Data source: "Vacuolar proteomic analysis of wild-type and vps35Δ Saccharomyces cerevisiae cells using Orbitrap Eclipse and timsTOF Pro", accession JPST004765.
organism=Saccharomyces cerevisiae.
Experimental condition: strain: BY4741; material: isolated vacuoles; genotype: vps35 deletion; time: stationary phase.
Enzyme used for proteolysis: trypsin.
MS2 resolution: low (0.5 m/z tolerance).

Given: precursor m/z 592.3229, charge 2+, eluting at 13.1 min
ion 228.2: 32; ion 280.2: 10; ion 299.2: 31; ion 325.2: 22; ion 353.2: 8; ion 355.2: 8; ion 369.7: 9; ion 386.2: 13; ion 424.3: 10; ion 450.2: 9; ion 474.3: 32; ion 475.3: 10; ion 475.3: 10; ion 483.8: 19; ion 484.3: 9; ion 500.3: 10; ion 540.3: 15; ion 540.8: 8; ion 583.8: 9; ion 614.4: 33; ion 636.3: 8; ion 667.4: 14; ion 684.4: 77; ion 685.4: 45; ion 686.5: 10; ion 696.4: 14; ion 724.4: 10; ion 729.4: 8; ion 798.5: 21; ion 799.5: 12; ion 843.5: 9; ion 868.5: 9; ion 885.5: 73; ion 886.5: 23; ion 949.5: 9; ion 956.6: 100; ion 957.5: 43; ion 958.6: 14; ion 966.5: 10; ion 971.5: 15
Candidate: NLASNPLNVNK (0.99)
Mods: none
Chemical formula: C50H86N16O17
Precursor error: -3.7 ppm
Matched intensity: 65%
From protein: Protein MAM3 (MAM3, Q12296)
Organism: Saccharomyces cerevisiae
Observed mass: 1182.631 Da
Cleavage: one end was not made by the enzyme
Ion assignments:
956.6: y9
684.4: y6
885.5: y8
685.4: y6 iso1
957.5: y9 iso1
228.2: b2
474.3: y4
299.2: b3
886.5: y8 iso1
798.5: y7
667.4: y6-NH3
386.2: b4
799.5: y7 iso1
475.3: y4 iso1
500.3: b5
868.5: y8-NH3